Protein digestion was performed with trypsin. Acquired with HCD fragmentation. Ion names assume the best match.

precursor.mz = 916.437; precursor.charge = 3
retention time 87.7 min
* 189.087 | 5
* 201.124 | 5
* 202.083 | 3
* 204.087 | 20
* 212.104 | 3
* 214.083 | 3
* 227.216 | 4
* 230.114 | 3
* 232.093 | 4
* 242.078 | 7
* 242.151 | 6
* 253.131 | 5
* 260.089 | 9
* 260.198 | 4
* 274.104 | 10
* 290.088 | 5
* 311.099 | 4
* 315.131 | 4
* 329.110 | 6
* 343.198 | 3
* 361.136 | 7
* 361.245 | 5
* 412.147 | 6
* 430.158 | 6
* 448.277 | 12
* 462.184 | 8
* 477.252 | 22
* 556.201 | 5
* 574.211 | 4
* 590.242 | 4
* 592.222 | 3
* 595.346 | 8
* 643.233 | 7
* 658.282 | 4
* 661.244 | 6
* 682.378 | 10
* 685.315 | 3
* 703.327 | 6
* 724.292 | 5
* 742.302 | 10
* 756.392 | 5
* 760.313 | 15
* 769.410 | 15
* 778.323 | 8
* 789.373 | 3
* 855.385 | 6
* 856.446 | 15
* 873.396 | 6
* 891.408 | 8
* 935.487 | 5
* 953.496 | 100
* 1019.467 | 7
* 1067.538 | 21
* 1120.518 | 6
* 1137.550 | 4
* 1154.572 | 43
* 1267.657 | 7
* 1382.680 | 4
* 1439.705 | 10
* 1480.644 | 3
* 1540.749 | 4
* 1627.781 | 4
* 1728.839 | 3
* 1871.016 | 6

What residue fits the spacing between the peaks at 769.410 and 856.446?
Taking the difference yields 87.036, in agreement with serine (S), residue mass 87.032.

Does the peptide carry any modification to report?
No, none to report.

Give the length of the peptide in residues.
28 residues in total.

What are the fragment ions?
y2 +LK = 260.198 | y3 +T = 361.245 | y4 +S = 448.277 | y5 +F = 595.346 | y6 +S = 682.378 | y7 +S = 769.410 | y8 +S = 856.446 | y9 +P = 953.496 | y9++ = 477.252 | y10 +N = 1067.538 | y11 +S = 1154.572 | y12 +I = 1267.657 | y13 +D = 1382.680 | y14 +G = 1439.705 | y15 +T = 1540.749 | y16 +S = 1627.781 | y17 +T = 1728.839 | b3 +DGS = 260.089 | b7 = 592.222 | b9 +SV = 778.323 | b10 +L = 891.408 | b11 +Q = 1019.467 | b12 +T = 1120.518 | b16 = 1480.644 | y9-H2O = 935.487 | y11-NH3 = 1137.550 | b3-H2O = 242.078 | b4-H2O = 329.110 | b5-H2O = 430.158 | b7-H2O = 574.211 | b8-H2O = 661.244 | b9-H2O = 760.313 | b10-H2O = 873.396 | a3 = 232.093 | int(ST) = 189.087 | int(IS) = 201.124 | int(SN) = 202.083 | int(NP) = 212.104 | int(QT) = 230.114 | int(LQ) = 242.151 | int(TGD) = 274.104 | int(LQT) = 343.198 | int(STGD) = 361.136

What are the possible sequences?
DGSSTGSSVLQTSTGDISNPSSSFSTLK (confidence 99%)

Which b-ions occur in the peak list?
b3, b7, b9, b10, b11, b12 and b16.

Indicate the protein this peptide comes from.
Uncharacterized isoform X1 (LOC131384668, A0AC58J554), residues 787 to 814; number of other genes with the same peptide: 3.

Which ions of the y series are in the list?
y2, y3, y4, y5, y6, y7, y8, y9, y10, y11, y12, y13, y14, y15, y16 and y17.

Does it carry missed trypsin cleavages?
There are none.